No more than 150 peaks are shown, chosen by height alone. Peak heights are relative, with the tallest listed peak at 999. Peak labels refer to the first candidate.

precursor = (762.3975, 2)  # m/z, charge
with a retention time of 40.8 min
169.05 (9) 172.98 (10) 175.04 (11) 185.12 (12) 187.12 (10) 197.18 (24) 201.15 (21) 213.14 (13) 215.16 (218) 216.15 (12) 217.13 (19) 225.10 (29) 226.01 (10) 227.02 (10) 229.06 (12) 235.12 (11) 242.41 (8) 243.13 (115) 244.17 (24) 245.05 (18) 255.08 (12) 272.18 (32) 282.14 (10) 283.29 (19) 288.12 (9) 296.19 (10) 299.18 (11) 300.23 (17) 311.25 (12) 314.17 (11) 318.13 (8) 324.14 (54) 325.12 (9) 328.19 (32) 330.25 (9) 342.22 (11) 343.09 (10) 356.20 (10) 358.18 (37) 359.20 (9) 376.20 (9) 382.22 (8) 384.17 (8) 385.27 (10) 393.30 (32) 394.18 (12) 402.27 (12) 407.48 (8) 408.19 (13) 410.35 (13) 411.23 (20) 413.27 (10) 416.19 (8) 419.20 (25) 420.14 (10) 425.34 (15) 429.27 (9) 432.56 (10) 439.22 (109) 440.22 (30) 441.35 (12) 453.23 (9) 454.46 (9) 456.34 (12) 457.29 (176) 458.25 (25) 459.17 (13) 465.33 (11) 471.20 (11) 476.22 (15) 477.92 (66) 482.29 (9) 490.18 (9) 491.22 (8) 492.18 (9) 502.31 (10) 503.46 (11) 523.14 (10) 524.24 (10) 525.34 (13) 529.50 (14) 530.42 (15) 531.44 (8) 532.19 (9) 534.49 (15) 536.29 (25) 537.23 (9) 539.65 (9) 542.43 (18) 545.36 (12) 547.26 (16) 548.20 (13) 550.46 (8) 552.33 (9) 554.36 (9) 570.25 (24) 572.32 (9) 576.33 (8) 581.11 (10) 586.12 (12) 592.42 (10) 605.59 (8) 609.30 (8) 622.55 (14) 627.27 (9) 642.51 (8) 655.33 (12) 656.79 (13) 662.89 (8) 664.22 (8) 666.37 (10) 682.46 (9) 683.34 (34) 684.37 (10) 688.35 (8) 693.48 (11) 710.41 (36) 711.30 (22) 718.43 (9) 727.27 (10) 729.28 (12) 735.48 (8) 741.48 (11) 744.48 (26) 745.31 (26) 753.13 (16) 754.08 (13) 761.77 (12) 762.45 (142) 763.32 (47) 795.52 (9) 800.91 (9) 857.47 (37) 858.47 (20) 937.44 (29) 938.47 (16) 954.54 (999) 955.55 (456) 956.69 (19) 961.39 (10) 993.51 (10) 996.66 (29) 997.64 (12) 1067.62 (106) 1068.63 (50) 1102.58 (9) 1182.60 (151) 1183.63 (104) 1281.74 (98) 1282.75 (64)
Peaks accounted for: 272.18 -> y2 +PR | 419.20 -> y3 +F | 710.41 -> y5 +YQ | 857.47 -> y6 +F | 954.54 -> y7 +P | 477.92 -> y7(2+) | 1067.62 -> y8 +I | 1182.60 -> y9 +D | 1281.74 -> y10 +V | 243.13 -> b2 +EI | 457.29 -> b4 +VD | 570.25 -> b5 +I | 937.44 -> y7-NH3 | 225.10 -> b2-H2O | 324.14 -> b3-H2O | 439.22 -> b4-H2O | 215.16 -> a2 | 420.14 -> y3+i | 458.25 -> b4+i | 858.47 -> y6+i | 938.47 -> y7-NH3+i | 955.55 -> y7+i | 1068.63 -> y8+i | 1183.63 -> y9+i | 1282.75 -> y10+i
Match: EIVDIPFYQFPR
How sure: 99%
Also possible: none
Mods: none | Molecular formula: C74H106N16O19 | Precursor error: -1.0 ppm | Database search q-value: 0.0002 | Precursor neutral mass: 1522.780 Da | Order not shown by the fragments: E1-I2, Y8-Q9, P11-R12

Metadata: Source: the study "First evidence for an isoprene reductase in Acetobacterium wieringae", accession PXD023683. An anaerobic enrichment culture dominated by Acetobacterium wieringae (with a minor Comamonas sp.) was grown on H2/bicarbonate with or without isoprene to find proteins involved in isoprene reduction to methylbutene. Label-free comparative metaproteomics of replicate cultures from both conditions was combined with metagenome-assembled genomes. Sample conditions: organism: enrichment culture (Acetobacterium wieringae and Comamonas sp.); material: cells; medium: H2/bicarbonate minimal medium; treatment: no isoprene; time: 10 days. Digestion enzyme: trypsin. The instrument was Orbitrap Fusion Lumos, and the fragmentation method was HCD. The fragment scans are low resolution (about ±0.5 m/z).